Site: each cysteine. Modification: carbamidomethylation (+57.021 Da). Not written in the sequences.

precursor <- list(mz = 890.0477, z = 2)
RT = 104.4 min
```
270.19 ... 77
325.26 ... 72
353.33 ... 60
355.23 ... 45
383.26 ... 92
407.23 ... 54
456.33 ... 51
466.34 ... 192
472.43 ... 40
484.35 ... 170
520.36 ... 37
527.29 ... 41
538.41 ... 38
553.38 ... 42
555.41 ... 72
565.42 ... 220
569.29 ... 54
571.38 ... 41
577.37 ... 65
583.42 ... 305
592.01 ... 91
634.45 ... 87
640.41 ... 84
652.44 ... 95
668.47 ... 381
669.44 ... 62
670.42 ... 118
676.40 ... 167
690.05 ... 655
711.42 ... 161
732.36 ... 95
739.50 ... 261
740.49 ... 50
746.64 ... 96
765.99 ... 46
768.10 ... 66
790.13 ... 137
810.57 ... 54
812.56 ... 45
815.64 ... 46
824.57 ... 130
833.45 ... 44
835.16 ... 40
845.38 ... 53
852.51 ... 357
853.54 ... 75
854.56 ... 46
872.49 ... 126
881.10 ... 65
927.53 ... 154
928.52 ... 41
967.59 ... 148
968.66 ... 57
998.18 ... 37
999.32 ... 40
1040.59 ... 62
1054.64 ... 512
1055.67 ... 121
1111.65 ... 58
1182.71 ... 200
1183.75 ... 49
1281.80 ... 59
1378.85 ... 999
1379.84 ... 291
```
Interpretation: SISIPVKSDIAPVARLL (confidence 0.90)
PTMs: none | Precursor mass error: +8.0 ppm | Backbone bonds with an ion: 13 of 16 | Taxon: Homo sapiens | Precursor neutral mass: 1778.081 Da | Residues the ladder does not order: S1-I2, A14-L16
Fragment matches: 270.19: b3-H2O, 383.26: b4-H2O or y3-H2O, 472.43: y4, 484.35: y9(2+), 553.38: y5-H2O, 569.29: a6, 571.38: y5, 592.01: y11(2+), 668.47: y6, 669.44: y6 13C, 690.05: y13(2+) or b14(2+), 739.50: y7, 740.49: y7 13C, 746.64: y14(2+), 790.13: y15(2+), 812.56: b8, 824.57: b16(2+), 852.51: y8, 853.54: y8 13C, 881.10: precursor-H2O(2+), 927.53: b9, 928.52: b9 13C, 967.59: y9, 968.66: y9 13C, 1040.59: b10, 1054.64: y10, 1055.67: y10 13C, 1111.65: b11, 1182.71: y11, 1183.75: y11 13C, 1281.80: y12, 1378.85: y13, 1379.84: y13 13C

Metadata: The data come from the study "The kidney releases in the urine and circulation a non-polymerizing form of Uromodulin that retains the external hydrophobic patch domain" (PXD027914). The sample was taken from Homo sapiens. Experimental condition: method: Orbitrap Fusion Lumos, chymotrypsin digest, CID. The digesting enzyme was chymotrypsin. Fragmented using CID. Fragments were measured at unit resolution, so match them within 0.5 m/z.